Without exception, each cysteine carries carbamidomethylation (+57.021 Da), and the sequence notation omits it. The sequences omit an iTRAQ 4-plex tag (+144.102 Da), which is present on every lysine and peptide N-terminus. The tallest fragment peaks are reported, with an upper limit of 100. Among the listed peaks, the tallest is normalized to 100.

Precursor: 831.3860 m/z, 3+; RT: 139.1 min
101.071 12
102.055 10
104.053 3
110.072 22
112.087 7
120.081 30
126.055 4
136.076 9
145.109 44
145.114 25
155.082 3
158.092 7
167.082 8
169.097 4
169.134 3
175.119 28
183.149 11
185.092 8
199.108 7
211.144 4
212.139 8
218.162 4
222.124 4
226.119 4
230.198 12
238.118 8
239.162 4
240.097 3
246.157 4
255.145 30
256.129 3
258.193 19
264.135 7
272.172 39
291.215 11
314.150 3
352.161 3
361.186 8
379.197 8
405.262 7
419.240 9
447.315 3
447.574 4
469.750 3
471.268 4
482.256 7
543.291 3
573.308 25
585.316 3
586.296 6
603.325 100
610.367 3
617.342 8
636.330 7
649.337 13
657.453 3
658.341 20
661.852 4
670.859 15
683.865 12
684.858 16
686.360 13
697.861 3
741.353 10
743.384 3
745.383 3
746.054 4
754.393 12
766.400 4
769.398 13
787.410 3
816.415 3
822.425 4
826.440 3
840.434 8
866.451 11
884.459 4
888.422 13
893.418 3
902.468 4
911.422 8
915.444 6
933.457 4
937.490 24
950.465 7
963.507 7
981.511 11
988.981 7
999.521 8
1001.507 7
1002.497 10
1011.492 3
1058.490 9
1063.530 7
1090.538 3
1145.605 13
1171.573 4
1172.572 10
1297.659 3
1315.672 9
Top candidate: IFPDRLSGDTS(+79.97)PPTT(+79.97)PSFPR
Confidence in the match: 85%
Also possible: IFPDRLSGDT(+79.97)SPPTT(+79.97)PSFPR (prob. 15%)
Localization is not certain.
Mods: phosphorylation on S11 and phosphorylation on T15
Calculated mass: 2491.1308 Da
Error: +2.2 ppm
Intensity explained: 48%
Backbone bonds with an ion: 8 of 19
Precursor neutral mass: 2491.136 Da
Order not shown by the fragments: P3-D4, R5-D9, T10-T15, P16-S17
Assignments (top candidate): y(5)+ = 603.325, tag ion = 145.109, y(2)+ = 272.172, y(2)-NH3+ = 255.145, immonium F = 120.081, y(1)+ = 175.119, b(9)++ = 573.308, b(11)-H3PO4++ = 658.341, b(1)+ = 258.193, y(6)-H3PO4+ = 686.360, b(9)+ = 1145.605, a(1)+ = 230.198, y(9)-H3PO4+ = 981.511, y(3)+ = 419.240, b(11)-H3PO4+ = 1315.672, int. PS = 185.092, int. PS-H2O = 167.082, b(4)+ = 617.342, y(1)-NH3+ = 158.092, b(2)+ = 405.262, immonium R-NH3 = 112.087, int. PT = 199.108, y(5)-NH3+ = 586.296, y(8)-H3PO4+ = 884.459, y(5)-H2O+ = 585.316, y(7)-H3PO4+ = 787.410

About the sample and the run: This one is from Mus musculus. Recorded for this sample: material: primary astrocytes; extract: singly phosphorylated peptides; fraction: 2. Peptides were generated by digestion with trypsin. Instrument for these spectra: Q Exactive.